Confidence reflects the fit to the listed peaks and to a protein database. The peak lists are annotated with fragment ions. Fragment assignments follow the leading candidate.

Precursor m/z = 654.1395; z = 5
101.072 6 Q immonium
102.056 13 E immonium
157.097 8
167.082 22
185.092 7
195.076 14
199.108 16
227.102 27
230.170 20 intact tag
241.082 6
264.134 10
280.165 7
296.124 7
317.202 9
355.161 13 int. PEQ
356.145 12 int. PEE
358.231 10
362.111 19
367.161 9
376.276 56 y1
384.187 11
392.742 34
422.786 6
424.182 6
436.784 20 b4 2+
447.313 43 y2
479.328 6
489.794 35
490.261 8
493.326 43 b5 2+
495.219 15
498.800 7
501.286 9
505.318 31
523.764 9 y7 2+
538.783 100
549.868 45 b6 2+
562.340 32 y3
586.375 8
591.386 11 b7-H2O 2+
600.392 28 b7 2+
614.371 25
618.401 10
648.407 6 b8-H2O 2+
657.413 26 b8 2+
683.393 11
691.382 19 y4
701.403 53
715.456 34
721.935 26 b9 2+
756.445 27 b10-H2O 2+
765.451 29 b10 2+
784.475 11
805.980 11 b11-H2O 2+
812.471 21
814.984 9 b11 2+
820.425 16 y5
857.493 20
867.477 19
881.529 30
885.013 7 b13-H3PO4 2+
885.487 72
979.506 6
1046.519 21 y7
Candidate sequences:
1. [TMT6plex]-K[TMT6plex]EGVILTNESVAS[Phospho]PEQPEEEDAK[TMT6plex]	likely, 80%
2. [TMT6plex]-K[TMT6plex]EGVILTNES[Phospho]VASPEQPEEEDAK[TMT6plex]	unlikely, 20%
Same sequence; the site is what is uncertain.
Protein match: tRNA (cytosine(34)-C(5))-methyltransferase (Nsun2, D4A3S8)
Location: 736-758
Observed mass: 3265.661 Da

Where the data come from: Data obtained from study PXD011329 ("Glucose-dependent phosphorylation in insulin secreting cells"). The biological material was derived from Rattus norvegicus. Sample conditions: strain: INS-1E; material: cell lysate; medium: Krebs-Ringer bicarbonate HEPES buffer; extract: TiO2 phosphopeptide-enriched; multiplexed conditions: high glucose 16.7 mM and low glucose 2.5 mM at 5, 30 and 60 min. Enzymatic digestion was performed using trypsin. Data acquired on LTQ Orbitrap Elite.